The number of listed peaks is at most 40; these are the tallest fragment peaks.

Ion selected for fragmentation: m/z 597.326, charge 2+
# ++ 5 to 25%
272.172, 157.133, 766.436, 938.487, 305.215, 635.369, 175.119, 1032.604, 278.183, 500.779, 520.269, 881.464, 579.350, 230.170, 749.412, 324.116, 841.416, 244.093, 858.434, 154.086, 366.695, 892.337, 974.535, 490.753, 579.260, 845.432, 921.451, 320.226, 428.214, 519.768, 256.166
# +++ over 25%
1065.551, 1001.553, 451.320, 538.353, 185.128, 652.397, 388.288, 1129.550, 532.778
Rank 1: LAAGDNNSK(+304.21)
Match probability: 0.99
Molecular formula: C43[13C]7H85N13[15N]2O18
Calculated monoisotopic mass: 1192.6373 Da
Matched intensity: 45%
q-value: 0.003
Observed mass: 1192.637 Da
Stretches of unproven order: L1-A2
Peak annotations:
451.320,y1
538.353,y2
652.397,y3
766.436,y4
881.464,y5
938.487,y6
185.128,b2
256.166,b3
428.214,b5
635.369,y3-NH3
749.412,y4-NH3
921.451,y6-NH3
157.133,a2
244.093,int AGD
305.215,intact tag

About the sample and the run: Sample species: Mus musculus. Sample details: strain: C57BL/6J; genotype: wild type; mixed in run: ages 6, 15, 24 and 30 months. Proteolysis: trypsin. Which instrument? Orbitrap Fusion Lumos.